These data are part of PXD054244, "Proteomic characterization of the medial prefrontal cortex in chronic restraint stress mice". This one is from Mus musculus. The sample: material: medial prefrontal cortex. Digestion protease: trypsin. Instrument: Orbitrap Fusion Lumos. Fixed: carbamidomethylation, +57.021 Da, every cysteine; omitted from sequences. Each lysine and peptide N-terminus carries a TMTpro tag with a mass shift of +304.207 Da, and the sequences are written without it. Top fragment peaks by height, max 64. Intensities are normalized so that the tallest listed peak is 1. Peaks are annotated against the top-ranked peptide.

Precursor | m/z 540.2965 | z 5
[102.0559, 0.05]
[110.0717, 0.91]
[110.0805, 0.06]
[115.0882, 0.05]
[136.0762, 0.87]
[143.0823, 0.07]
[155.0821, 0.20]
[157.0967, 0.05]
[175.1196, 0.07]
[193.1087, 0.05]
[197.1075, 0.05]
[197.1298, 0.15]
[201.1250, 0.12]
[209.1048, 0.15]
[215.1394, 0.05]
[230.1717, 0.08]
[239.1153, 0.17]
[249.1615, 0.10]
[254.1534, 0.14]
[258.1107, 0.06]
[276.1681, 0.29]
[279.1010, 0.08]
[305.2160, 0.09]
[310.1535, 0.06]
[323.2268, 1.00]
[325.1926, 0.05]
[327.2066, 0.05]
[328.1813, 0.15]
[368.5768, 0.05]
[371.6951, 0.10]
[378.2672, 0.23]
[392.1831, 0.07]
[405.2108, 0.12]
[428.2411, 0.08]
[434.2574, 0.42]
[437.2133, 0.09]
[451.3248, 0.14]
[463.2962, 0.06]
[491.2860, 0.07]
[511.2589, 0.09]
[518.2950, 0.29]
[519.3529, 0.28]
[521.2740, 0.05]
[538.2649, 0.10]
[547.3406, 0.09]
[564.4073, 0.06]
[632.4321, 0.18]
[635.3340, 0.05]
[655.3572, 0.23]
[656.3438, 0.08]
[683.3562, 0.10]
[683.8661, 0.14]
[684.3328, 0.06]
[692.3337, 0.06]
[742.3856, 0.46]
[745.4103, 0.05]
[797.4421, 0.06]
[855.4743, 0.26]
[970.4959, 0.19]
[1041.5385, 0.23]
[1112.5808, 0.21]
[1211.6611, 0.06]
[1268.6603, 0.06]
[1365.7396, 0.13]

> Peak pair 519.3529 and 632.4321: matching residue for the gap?
That is a gap of 113.0792, so it matches leucine or isoleucine (L/I) (residue mass 113.0841).

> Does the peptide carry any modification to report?
No, none to report.

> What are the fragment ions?
- imm E, 102.0559
- imm H, 110.0717
- int. AA-CO, 115.0882
- imm Y, 136.0762
- int. AA, 143.0823
- int. PG, 155.0821
- int. GV, 157.0967
- y1, 175.1196
- int. TL-H2O, 197.1298
- int. LS, 201.1250
- int. AH, 209.1048
- int. TL, 215.1394
- int. HT, 239.1153
- int. PGV, 254.1534
- int. AAD, 258.1107
- y2, 276.1681
- int. YD, 279.1010
- intact tag, 305.2160
- int. AHT, 310.1535
- y5++, 328.1813
- y6++, 371.6951
- int. LYD, 392.1831
- y3, 405.2108
- y7++, 428.2411
- int. DIAH, 437.2133
- y4, 518.2950
- b2, 519.3529
- y9++, 521.2740
- b3, 632.4321
- y5, 655.3572
- y13++, 683.3562
- y6, 742.3856
- y7, 855.4743
- y8, 970.4959
- y9, 1041.5385
- y10, 1112.5808
- y11, 1211.6611
- y12, 1268.6603

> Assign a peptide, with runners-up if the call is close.
1) LTLYDIAHTPGVAADLSHIETR 0.99